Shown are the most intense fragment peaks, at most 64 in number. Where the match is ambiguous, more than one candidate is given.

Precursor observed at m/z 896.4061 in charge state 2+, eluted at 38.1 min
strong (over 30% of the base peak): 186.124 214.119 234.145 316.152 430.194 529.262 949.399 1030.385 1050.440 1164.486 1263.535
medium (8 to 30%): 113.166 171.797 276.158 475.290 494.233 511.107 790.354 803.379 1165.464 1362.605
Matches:
1. NVTDVVNTC[Cysteinyl]HDAGISK, probability 85%
PTMs: cysteinylation on C9 | Elemental formula: C71H118N22O28S2 | Precursor error: +2.7 ppm | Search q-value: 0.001 | Neutral mass: 1790.798 Da | Order taken from the database: N1-V2, T3-D4, C9-D11, A12-I14, S15-K16
Fragment ions:
- a(2), 186.124
- b(2), 214.119
- y(2), 234.145
- VTD internal, 316.152
- b(4), 430.194
- y(5), 475.290
- b(5), 529.262
- y(8), 949.399
- y(9), 1050.440
- y(10), 1164.486
- y(11), 1263.535
- y(12), 1362.605

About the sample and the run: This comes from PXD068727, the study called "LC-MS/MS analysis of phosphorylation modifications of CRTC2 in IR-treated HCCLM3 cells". The material is from Homo sapiens. Experimental condition: strain: HCCLM3; material: cells; treatment: ionizing irradiation; extract: CRTC2 pull-down, tryptic digest. For digestion, trypsin was used. Fragmentation was carried out by HCD, with Orbitrap Eclipse as the instrument.